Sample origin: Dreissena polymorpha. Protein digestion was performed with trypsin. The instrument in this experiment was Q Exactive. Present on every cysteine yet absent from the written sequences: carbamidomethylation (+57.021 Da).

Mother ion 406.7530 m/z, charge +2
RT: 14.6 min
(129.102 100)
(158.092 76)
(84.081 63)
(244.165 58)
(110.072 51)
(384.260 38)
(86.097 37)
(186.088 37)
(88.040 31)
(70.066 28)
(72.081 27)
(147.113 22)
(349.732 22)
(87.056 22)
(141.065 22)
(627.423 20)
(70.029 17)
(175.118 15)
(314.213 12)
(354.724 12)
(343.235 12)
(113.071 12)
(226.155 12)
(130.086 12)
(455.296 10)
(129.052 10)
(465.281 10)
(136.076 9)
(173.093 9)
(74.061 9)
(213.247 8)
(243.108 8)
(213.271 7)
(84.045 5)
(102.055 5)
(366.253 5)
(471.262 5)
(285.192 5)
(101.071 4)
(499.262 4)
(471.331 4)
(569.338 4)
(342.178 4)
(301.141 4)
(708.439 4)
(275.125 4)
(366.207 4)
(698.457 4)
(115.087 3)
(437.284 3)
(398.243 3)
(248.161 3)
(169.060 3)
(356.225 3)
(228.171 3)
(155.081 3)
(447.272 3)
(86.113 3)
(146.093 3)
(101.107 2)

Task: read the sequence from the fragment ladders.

The 2+ precursor ion, m/z 406.7530, has neutral mass 811.491 Da.

y ions: C-terminus first, starting mass water plus a proton (19.018):
y1 147.113: +128.095 = K
y2 244.165: +97.052 = P
y3 343.235: +99.070 = V
y4 471.331: +128.096 = K
y? 627.423: +156.092 = a gap (could be R, or G + V, in either order)
y? 698.457: +71.034 = A
Interval from the last y ion to the full peptide (MH+): 114.04 = N

b ladder, starting at 1.007 for a proton, read from the N-terminus:
b2 186.088: +185.081 = a gap (could be A + N, or G + Q, in either order)
b3 243.108: +57.020 = G
b4 342.178: +99.070 = V
b6 569.338: +227.160 = a gap (could be K + V, in either order)
Last b ion to whole peptide (MH+, less water): 225.15 = a gap (could be K + P, in either order)

Assigned peptide NAGVKVPK, theoretical mass 811.492 Da.

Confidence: secure
Peaks accounted for: 147.113 (y1) | 244.165 (y2) | 343.235 (y3) | 471.331 (y4) | 627.423 (y6) | 314.213 (y6(2+)) | 698.457 (y7) | 349.732 (y7(2+)) | 186.088 (b2) | 243.108 (b3) | 342.178 (b4) | 569.338 (b6) | 129.102 (y1-18) | 130.086 (y1-17) | 226.155 (y2-18) | 169.060 (b2-17) | 87.056 (a1) | 158.092 (a2) | 398.243 (precursor-17(2+)) | 228.171 (int(VK)) | 285.192 (int(GVK)) | 384.260 (int(GVKV)) | 70.066 (immonium P) | 72.081 (immonium V) | 84.081 (immonium K-17) | 101.107 (immonium K)